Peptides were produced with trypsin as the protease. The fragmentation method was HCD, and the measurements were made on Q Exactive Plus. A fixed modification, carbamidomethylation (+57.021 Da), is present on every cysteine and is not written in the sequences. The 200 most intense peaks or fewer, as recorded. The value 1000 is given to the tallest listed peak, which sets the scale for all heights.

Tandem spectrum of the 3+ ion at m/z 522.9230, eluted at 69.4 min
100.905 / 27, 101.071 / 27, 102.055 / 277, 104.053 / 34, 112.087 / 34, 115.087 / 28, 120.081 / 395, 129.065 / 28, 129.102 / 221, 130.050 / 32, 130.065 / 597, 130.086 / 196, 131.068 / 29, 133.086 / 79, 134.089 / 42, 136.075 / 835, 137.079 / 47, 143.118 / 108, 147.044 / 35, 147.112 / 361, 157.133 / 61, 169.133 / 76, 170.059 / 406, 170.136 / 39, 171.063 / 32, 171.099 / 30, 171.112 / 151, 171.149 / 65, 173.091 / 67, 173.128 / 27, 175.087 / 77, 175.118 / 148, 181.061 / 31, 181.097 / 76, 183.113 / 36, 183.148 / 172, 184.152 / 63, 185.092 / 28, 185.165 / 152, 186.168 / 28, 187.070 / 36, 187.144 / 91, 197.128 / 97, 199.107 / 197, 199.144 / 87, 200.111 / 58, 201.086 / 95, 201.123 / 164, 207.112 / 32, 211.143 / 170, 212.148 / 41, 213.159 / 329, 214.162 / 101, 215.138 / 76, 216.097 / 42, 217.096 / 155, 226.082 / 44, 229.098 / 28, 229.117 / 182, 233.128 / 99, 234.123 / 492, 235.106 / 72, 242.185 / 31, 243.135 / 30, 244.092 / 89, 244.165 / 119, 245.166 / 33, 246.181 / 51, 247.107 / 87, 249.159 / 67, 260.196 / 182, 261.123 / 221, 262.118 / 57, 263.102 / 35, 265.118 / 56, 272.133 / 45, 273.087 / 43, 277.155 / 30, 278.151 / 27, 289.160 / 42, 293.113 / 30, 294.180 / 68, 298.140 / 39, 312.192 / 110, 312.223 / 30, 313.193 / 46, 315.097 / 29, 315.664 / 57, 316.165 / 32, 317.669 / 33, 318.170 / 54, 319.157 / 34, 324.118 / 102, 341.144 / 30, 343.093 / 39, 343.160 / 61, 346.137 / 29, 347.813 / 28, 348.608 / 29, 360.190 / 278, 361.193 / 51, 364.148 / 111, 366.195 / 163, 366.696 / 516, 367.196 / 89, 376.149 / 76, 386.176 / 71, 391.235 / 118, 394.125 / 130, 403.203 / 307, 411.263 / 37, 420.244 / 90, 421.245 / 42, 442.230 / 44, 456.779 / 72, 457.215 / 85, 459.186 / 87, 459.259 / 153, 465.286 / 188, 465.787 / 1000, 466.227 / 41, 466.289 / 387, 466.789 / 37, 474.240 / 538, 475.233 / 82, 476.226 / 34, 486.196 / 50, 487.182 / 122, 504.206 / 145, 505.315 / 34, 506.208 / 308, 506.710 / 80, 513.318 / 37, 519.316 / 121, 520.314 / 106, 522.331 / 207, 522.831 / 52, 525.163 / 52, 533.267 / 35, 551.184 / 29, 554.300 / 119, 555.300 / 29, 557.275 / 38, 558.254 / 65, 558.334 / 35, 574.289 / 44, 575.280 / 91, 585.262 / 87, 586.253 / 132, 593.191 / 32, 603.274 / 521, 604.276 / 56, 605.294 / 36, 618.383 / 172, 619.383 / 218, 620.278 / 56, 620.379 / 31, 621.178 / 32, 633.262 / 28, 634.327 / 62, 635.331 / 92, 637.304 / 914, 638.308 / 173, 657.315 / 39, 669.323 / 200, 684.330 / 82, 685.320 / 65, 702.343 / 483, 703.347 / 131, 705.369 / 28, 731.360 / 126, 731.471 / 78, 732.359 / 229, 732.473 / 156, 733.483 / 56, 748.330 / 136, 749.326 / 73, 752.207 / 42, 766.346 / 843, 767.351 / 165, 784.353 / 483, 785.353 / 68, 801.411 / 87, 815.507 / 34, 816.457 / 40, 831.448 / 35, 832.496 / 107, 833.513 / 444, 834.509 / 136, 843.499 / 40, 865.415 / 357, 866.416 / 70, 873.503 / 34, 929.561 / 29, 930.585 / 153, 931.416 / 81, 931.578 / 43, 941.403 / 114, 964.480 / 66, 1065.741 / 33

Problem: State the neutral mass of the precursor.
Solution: Neutral mass: 1565.747 Da; formula: (m/z − 1.00728) × 3.

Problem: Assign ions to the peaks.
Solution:
637.304,y5
766.346,y6
136.075,immonium Y
474.240,y4
603.274,b5
702.343,b6
865.415,y7
403.203,y3
360.190,internal-PYV
102.055,immonium E
638.308,y5 M+1
767.351,y6 M+1
459.259,internal-PYVV
175.118,y1
504.206,b4
748.330,y6-H2O
586.253,b5-NH3
703.347,b6 M+1
487.182,b4-NH3
364.148,internal-EYA
324.118,b3-NH3
575.280,a5
244.092,b2
801.411,b7
585.262,b5-H2O
457.215,y4-NH3
684.330,b6-H2O
376.149,internal-DPY
386.176,y3-NH3
866.416,y7 M+1
964.480,y8
685.320,b6-NH3
604.276,b5 M+1
620.278,y5-NH3
361.193,internal-PYV M+1
486.196,b4-H2O
137.079,immonium Y M+1
272.133,y2-NH3
226.082,b2-H2O
289.160,y2
216.097,a2
605.294,y10-NH3(2+)
112.087,immonium R-NH3
319.157,y5(2+)
341.144,b3
346.137,internal-EYA-H2O
101.071,a1

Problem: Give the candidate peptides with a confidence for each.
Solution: QDPYVVVEYANNR
Conf.: confident
Looks chimeric with: NFDDYMLK/2 at m/z 523.24, with y1 147.112, y2 260.196, b2 262.118, y3 391.235, y4 554.300, y5 669.323, y6 784.353, y7 931.416